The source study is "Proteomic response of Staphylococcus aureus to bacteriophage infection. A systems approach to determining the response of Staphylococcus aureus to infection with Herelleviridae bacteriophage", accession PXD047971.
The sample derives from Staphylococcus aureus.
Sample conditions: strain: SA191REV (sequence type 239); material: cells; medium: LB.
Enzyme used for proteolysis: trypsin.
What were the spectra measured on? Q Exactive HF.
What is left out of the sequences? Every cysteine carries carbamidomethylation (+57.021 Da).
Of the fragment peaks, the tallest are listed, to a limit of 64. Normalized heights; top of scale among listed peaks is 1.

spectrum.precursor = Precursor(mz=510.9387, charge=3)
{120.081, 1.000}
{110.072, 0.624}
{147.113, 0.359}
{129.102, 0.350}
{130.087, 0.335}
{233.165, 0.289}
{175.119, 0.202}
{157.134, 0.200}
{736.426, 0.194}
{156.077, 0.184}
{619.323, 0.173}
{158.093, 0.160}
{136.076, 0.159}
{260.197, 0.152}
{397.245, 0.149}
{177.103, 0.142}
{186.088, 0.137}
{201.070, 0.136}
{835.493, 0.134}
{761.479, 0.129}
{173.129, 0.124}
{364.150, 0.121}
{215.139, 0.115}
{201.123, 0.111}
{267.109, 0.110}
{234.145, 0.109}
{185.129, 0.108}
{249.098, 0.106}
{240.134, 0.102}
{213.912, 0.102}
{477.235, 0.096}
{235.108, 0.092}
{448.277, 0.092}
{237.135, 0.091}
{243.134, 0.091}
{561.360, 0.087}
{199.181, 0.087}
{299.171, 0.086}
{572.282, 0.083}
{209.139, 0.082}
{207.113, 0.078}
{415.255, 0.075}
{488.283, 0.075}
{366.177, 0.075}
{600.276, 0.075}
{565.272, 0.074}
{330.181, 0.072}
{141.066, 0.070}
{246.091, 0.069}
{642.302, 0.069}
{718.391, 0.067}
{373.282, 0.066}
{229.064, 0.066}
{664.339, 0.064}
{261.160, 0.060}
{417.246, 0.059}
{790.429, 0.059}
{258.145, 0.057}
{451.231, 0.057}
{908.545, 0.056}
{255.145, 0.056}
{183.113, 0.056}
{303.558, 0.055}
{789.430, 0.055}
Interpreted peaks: 147.113 y1 | 260.197 y2 | 373.282 y3 | 736.426 y6 | 835.493 y7 | 246.091 b2 | 129.102 y1-H2O | 130.087 y1-NH3 | 229.064 b2-NH3 | 299.171 int. NAL | 364.150 int. SFE | 366.177 int. EHV | 451.231 int. ALEH | 477.235 int. SFEL | 110.072 imm. H | 120.081 imm. F
ID: MNALEHVSFELLK
Estimated probability: 0.99
Modified residues: none; Elemental formula: C69H111N17O20S; Monoisotopic mass: 1529.7912 Da; Share of listed intensity explained: 43%; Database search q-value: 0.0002; Measured neutral mass: 1529.794 Da
Likely interfering peptide: IFSIITLSK (2+), giving 234.145 y2 | 261.160 b2 | 448.277 y4 | 561.360 y5 | 761.479 y7 | 908.545 y8